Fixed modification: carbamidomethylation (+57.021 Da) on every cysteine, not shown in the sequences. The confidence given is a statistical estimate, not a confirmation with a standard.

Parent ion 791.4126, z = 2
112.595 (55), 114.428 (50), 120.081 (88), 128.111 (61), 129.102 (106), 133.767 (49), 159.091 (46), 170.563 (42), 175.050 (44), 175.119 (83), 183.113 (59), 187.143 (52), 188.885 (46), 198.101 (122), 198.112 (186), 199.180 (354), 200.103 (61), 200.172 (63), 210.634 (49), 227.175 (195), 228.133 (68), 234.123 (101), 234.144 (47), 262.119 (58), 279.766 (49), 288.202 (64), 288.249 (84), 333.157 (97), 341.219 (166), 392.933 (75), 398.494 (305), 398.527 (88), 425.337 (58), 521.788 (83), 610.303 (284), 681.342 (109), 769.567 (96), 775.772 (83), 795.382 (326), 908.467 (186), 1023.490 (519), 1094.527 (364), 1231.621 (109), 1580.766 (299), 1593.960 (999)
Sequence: LINFADINASSTTSK (90%)
Modified residues: none; Formula: C68H112N18O25; Theoretical neutral mass: 1580.8046 Da; Precursor error: +3.8 ppm; Matched intensity: 47%; Cleavages seen: 9 of 14; Residues whose order the peaks leave open: S10-T13, S14-K15
Fragment ions:
120.08,immonium F
129.10,y1-H2O
199.18,a2
227.18,b2
228.13,internal-IN
234.12,internal-NF-CO
234.14,y2
262.12,internal-NF
333.16,internal-NFA
341.22,b3
610.30,y6
681.34,y7
795.38,y8
908.47,y9
1023.49,y10
1094.53,y11

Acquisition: Sample from Schistosoma mansoni. The sample: material: esophageal fragment of adult worm; time: adult, 45 days after mouse infection. Proteolysis: trypsin. Instrument for these spectra: Q Exactive HF.